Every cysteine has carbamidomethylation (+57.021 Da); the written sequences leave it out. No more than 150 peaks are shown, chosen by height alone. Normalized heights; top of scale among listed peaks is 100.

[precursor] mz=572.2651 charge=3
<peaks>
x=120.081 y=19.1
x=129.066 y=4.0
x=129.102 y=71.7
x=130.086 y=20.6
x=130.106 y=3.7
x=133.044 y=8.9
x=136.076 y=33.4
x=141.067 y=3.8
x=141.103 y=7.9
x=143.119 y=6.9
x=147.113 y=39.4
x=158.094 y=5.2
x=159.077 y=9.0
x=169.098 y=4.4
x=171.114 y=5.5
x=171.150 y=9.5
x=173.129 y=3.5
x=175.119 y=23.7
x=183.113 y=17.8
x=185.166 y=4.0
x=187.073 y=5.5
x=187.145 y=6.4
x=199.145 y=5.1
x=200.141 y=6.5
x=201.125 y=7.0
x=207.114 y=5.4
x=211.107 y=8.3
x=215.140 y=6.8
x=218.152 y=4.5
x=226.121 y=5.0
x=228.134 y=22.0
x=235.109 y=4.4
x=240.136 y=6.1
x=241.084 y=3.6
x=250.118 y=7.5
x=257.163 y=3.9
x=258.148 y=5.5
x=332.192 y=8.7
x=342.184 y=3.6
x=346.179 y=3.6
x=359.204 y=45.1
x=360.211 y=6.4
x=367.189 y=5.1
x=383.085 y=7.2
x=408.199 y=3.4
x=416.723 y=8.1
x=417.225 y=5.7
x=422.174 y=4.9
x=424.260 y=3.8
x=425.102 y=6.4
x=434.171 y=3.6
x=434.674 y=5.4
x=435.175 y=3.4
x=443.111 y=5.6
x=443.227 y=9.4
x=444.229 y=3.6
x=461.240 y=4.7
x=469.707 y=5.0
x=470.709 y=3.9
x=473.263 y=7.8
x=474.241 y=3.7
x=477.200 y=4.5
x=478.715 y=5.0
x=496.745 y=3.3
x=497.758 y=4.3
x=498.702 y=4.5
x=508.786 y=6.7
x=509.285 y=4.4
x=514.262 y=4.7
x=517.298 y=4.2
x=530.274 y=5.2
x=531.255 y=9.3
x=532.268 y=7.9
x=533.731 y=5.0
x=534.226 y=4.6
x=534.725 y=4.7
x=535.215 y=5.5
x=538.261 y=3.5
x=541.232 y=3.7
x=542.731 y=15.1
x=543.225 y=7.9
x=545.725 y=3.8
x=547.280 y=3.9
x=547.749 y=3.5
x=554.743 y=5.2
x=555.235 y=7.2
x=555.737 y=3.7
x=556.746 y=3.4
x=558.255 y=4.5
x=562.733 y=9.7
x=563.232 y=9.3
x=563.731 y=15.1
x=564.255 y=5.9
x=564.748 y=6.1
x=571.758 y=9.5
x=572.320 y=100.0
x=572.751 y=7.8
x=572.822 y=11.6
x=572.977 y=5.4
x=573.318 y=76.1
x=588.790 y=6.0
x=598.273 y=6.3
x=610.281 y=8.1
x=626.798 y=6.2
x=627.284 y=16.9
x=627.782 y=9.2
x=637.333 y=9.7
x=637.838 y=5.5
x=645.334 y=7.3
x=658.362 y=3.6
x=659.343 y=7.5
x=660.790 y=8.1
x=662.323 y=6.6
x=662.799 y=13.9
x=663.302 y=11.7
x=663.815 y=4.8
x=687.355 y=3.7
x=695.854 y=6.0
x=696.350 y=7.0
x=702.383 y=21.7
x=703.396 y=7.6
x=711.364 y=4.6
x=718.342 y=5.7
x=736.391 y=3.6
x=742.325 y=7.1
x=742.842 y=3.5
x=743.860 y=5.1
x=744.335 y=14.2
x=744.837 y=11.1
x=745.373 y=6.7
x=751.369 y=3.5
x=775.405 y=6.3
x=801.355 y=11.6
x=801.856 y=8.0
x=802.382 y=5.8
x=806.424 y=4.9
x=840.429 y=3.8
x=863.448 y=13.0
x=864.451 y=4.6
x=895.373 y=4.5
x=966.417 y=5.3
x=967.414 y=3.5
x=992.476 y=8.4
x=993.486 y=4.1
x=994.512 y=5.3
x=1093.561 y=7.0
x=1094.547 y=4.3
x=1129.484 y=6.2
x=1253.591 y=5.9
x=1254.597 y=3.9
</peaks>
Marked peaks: 175.119 -> y1 +R | 359.204 -> y3 +PS | 531.255 -> y5 +GN[Deamidated] | 659.343 -> y6 +K | 806.424 -> y7 +F | 863.448 -> y8 +G | 992.476 -> y9 +E | 496.745 -> y9²⁺ | 627.284 -> y11²⁺ +CT | 662.799 -> y12²⁺ +A | 744.335 -> y13²⁺ +Y | 801.355 -> y14²⁺ +N | 228.134 -> b2 +IN | 158.094 -> y1-NH3 | 342.184 -> y3-NH3 | 538.261 -> y10-H2O²⁺ | 211.107 -> b2-NH3 | 200.141 -> a2 | 120.081 -> Imm-F | 133.044 -> Imm-C(cam) | 136.076 -> Imm-Y | 627.782 -> y11²⁺ 13C | 663.302 -> y12²⁺ 13C | 744.837 -> y13²⁺ 13C | 801.856 -> y14²⁺ 13C | 864.451 -> y8 13C | 993.486 -> y9 13C
Call: INYACTEGFKGN[Deamidated]PSR
How sure: 98%
Other contenders: none in contention
Explained intensity: 25% | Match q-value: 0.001 | From protein: Sushi domain-containing protein (A0A8C4NNZ1) | Protein positions: 418-432 | Neutral mass: 1713.773 Da | Order not fixed by the main ion series: C5-T6, G11-N12, P13-S14

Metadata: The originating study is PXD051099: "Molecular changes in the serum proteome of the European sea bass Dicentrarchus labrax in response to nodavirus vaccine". Source species: Dicentrarchus labrax. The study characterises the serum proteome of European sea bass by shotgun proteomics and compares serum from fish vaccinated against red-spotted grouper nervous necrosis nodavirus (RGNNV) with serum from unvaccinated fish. Experimental condition: material: blood serum. The protease here was trypsin. The instrument used was Orbitrap Exploris 480.